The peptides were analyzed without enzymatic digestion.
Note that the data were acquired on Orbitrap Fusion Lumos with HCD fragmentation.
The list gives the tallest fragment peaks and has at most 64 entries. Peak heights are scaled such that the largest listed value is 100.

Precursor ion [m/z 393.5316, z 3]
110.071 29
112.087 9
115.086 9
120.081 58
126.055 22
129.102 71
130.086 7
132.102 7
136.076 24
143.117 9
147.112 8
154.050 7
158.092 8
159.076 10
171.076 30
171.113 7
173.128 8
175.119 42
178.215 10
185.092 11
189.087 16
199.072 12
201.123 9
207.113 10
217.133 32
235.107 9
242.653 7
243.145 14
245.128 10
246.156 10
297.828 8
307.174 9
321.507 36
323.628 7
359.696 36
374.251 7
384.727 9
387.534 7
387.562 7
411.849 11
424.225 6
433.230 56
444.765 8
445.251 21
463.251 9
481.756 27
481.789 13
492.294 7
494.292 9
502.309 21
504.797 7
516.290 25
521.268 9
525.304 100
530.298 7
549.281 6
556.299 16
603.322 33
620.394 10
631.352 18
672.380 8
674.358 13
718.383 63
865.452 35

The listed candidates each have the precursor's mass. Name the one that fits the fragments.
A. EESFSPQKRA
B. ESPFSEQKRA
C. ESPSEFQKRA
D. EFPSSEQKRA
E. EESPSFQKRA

B.

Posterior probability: 99%
Peak assignments:
246.156  y2
374.251  y3
502.309  y4
631.352  y5
718.383  y6
359.696  y6++
865.452  y7
433.230  y7++
481.756  y8++
321.507  y8+++
243.145  y4-NH3++
307.174  y5-H2O++
424.225  y7-H2O++
199.072  b2-H2O
189.087  a2
112.087  immonium R-NH3
120.081  immonium F